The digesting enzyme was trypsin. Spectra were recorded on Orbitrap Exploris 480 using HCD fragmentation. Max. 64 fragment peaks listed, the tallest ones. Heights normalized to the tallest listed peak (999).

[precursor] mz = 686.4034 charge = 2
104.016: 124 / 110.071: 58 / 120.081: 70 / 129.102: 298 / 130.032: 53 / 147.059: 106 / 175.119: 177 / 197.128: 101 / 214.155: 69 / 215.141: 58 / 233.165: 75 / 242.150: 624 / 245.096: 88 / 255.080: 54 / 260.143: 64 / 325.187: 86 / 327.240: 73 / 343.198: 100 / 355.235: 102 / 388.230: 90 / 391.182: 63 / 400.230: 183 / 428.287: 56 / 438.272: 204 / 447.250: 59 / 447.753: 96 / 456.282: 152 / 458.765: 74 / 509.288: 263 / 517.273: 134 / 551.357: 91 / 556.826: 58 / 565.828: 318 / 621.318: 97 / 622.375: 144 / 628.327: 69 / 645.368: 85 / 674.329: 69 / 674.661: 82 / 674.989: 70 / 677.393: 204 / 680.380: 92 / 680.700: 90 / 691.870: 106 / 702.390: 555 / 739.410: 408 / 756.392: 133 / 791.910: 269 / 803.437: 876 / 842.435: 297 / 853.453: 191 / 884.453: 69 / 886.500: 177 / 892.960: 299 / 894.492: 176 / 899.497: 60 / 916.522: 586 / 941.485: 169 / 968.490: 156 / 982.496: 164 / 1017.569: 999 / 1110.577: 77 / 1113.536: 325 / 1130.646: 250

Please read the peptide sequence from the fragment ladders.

The neutral mass calculated from the precursor m/z 686.4034 and charge 2+ is 1370.792 Da.

y-ion ladder, read starting at the C-terminus, from H2O plus a proton (19.018):
y1 175.119: +156.101 = R
y 388.230: +213.111 = a mass that would fit G + R, or N + V
y 517.273: +129.043 = E
y 645.368: +128.095 = K
y 702.390: +57.022 = G
y 803.437: +101.047 = T
y 916.522: +113.085 = L/I
y 1017.569: +101.047 = T
y 1130.646: +113.077 = L/I
Final y -> MH+: 241.15 = a mass that would fit L/I + Q

The b series goes from the N-terminus, and its starting value is a proton (1.007):
b 242.150: +241.143 = a mass that would fit L/I + Q
b 355.235: +113.085 = L/I
b 456.282: +101.047 = T

These steps get as far as [gap 241.143]LTLTGKE[gap 213.111]R, leaving the gaps open. Mass does not tell L from I, so L stands for either.

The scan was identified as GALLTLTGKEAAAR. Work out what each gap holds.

Gap 241.143 -> GAL (241.143)
Gap 213.111 -> AAA (213.111)
Its calculated mass is 1370.788 Da, and the precursor gives 1370.792.

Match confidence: very high, 99%
Marked peaks:
  175.12 y1
  197.13 int(LT-H2O)
  214.16 a3
  215.14 int(LT)
  242.15 b3
  327.24 a4
  355.24 b4
  388.23 y4
  428.29 a5
  438.27 b5-H2O
  456.28 b5
  458.77 y9(2+)
  509.29 y10(2+)
  517.27 y5
  551.36 b6-H2O
  556.83 y11-H2O(2+)
  565.83 y11(2+)
  622.38 y12(2+)
  645.37 y6
  677.39 prec-H2O(2+)
  702.39 y7
  803.44 y8
  899.50 y9-NH3
  916.52 y9
  1017.57 y10
  1130.65 y11
Apparently also in the isolation window: MKMENPLEPAGR/2 at m/z 686.84, with b2 260.14, b3 391.18, y4 400.23, y7 739.41, y8 853.45, y9 982.50, y10 1113.54